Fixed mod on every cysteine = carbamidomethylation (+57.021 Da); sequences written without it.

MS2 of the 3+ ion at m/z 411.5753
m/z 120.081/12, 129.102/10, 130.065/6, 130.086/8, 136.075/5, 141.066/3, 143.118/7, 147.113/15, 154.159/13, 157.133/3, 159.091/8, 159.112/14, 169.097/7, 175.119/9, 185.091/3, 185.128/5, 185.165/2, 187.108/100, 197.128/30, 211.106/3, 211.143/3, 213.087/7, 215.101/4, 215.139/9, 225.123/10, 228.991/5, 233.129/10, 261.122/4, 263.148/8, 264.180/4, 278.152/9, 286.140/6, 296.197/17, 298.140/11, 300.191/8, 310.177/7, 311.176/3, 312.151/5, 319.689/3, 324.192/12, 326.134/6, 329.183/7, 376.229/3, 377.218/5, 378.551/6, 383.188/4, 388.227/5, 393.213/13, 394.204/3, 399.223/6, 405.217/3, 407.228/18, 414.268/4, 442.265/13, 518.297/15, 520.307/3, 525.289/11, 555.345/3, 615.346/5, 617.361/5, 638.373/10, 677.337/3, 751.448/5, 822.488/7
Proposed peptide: VPDVAIIHVNR (0.99)
PTMs: none
Calculated mass: 1231.7037 Da
Precursor error: +0.3 ppm
Explained intensity: 21%
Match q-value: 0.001
Precursor neutral mass: 1231.704 Da
Termini: one end was not made by the enzyme
Order not shown by the fragments: V9-N10
What each peak is:
b_2	197.128
b_4-H2O	393.213
y_4	525.289
y_5	638.373
y_1	175.119
y_4 2+	263.148
y_7	822.488
y_10 3+	378.551
b_3	312.151
y_6	751.448
y_3	388.227
y_5 2+	319.689
y_6 2+	376.229
y_5-NH3 2+	311.176

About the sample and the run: Sample details: organism: Metallosphaera javensis; material: whole cells; treatment: none (host monoculture). Peptides were produced with trypsin as the protease. Run on Orbitrap Exploris 480, fragmented with HCD.